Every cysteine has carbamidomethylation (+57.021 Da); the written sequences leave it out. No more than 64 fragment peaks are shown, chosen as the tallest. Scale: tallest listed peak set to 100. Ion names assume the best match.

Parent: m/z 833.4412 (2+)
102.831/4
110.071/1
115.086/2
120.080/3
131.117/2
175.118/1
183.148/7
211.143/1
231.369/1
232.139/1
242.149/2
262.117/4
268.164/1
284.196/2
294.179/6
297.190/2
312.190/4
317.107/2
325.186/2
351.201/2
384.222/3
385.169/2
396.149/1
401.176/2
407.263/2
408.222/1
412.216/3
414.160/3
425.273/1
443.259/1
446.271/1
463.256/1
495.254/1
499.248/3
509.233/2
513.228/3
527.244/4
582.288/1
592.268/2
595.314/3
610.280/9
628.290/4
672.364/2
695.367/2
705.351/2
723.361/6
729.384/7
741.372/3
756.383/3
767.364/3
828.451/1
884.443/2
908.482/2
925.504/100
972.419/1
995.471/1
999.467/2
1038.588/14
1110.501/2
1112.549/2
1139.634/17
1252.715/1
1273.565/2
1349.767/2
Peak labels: 175.12 is y1 +R | 232.14 is y2 +G | 446.27 is y4 +TL | 672.36 is y6 +PE | 729.38 is y7 +G | 828.45 is y8 +V | 925.50 is y9 +P | 463.26 is y9²⁺ | 1038.59 is y10 +I | 1139.63 is y11 +T | 1252.72 is y12 +I | 1349.77 is y13 +P | 317.11 is b4 | 414.16 is b5 +P | 527.24 is b6 +I | 628.29 is b7 +T | 741.37 is b8 +I | 908.48 is y9-NH3 | 396.15 is b5-H2O | 509.23 is b6-H2O | 610.28 is b7-H2O | 723.36 is b8-H2O | 499.25 is a6 | 183.15 is int PI-CO | 211.14 is int PI | 268.16 is int GPI | 294.18 is int PIT-H2O | 312.19 is int PIT | 325.19 is int GGPI | 351.20 is int PVGP | 385.17 is int GPET | 425.27 is int PITI
Best hit: DSGGPITIPVGPETLGR
ID confidence: 99%
Modifications: none | Chemical formula: C72H120N20O25 | Calculated mass: 1664.8733 Da | Cleavages seen: 11 of 16 | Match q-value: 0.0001 | Source protein: ATP synthase subunit beta (LOC116305101, A0A6P8IV21) | Residues: 155-171 | Precursor neutral mass: 1664.868 Da | Specificity: one end was not made by the enzyme | Order not fixed by the main ion series: D1-G4, P12-E13, T14-L15

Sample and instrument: Sampled organism(s): Actinia fragacea. Conditions of this sample: extract: SDT buffer protein extract, trypsin digest. Cleaved with trypsin. The peptide ions were fragmented by HCD; the mass spectrometer was Q Exactive HF.